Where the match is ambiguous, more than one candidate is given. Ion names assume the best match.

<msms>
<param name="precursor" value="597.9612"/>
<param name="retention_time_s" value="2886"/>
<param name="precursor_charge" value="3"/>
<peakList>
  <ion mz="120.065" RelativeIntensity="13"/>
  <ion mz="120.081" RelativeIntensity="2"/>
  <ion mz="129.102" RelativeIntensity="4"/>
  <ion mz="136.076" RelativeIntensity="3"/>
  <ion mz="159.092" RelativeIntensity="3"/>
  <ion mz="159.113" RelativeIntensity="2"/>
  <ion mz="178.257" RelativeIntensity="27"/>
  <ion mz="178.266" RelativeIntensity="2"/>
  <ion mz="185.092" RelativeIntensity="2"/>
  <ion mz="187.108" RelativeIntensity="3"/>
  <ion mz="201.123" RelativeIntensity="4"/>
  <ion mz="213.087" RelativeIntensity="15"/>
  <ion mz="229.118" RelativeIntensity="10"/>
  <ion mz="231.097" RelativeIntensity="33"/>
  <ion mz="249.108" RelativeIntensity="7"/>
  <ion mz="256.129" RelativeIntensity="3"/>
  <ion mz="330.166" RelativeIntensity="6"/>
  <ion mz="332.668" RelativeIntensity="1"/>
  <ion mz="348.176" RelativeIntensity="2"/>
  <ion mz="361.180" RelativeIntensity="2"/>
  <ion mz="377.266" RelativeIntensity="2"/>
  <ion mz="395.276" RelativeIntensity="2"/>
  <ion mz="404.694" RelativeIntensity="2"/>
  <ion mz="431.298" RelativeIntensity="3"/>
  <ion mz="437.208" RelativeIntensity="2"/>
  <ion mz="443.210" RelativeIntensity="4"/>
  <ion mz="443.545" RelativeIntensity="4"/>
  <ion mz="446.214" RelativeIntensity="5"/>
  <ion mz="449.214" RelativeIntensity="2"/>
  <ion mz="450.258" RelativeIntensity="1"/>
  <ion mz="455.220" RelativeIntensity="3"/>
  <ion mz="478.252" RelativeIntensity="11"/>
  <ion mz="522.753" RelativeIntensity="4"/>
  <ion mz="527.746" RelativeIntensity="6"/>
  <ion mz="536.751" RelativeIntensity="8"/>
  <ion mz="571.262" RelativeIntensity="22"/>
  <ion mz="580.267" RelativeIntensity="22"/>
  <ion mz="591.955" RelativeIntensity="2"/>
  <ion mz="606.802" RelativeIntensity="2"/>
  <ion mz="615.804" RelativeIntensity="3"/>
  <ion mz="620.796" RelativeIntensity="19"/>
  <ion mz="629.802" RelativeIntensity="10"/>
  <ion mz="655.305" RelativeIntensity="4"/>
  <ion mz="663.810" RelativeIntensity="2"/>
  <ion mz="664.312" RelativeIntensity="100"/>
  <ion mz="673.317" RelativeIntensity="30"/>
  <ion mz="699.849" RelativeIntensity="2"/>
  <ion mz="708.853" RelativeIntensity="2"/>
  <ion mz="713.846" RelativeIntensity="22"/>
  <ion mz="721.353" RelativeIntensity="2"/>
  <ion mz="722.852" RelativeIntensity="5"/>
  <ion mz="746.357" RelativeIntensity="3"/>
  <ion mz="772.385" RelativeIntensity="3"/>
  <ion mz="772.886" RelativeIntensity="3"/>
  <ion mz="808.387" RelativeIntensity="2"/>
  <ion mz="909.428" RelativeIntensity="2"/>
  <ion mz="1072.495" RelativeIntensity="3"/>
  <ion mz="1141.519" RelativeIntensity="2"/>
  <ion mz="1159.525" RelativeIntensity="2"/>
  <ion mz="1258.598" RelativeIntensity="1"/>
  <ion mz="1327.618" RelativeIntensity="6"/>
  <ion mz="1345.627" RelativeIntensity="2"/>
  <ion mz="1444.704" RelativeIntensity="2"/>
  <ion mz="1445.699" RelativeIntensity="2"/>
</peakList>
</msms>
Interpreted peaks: {"120.065": "y1", "249.108": "y2", "348.176": "y3", "478.252": "b4", "332.668": "b5(2+)", "721.353": "b6", "361.180": "b6(2+)", "808.387": "b7", "404.694": "b7(2+)", "909.428": "b8", "455.220": "b8(2+)", "1072.495": "b9", "536.751": "b9(2+)", "1159.525": "b10", "580.267": "b10(2+)", "1258.598": "b11", "629.802": "b11(2+)", "1345.627": "b12", "673.317": "b12(2+)", "1444.704": "b13", "722.852": "b13(2+)", "772.385": "b14(2+)", "231.097": "y2-H2O", "330.166": "y3-H2O", "446.214": "b8-H2O(2+)", "527.746": "b9-H2O(2+)", "1141.519": "b10-H2O", "571.262": "b10-H2O(2+)", "620.796": "b11-H2O(2+)", "1327.618": "b12-H2O", "664.312": "b12-H2O(2+)", "713.846": "b13-H2O(2+)", "450.258": "a4", "591.955": "parent-H2O(3+)", "159.113": "SV-CO internal", "185.092": "SP internal", "187.108": "SV internal", "201.123": "VE-CO internal", "229.118": "VE internal", "136.076": "Imm-Y", "159.092": "Imm-W", "772.886": "b14(2+)+i", "1445.699": "b13+i"}
What it could be: {"RSPHWGSTYSVSVVET": "high, 99%"}
Bonds covered: 12 of 15
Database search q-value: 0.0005
From protein: Prostaglandin-H2 D-isomerase (PTGDS, P41222)
Measured neutral mass: 1790.862 Da
Stretches of unproven order: R1-H4

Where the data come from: Taxon: Homo sapiens. Sample details: material: brain tumor tissue; clinical group: medulloblastoma; extract: HLA class II immunoprecipitation (Tü39 and L243). The peptides were not produced by a protease digestion step. The peptide ions were fragmented by HCD; the mass spectrometer was Orbitrap Fusion Lumos.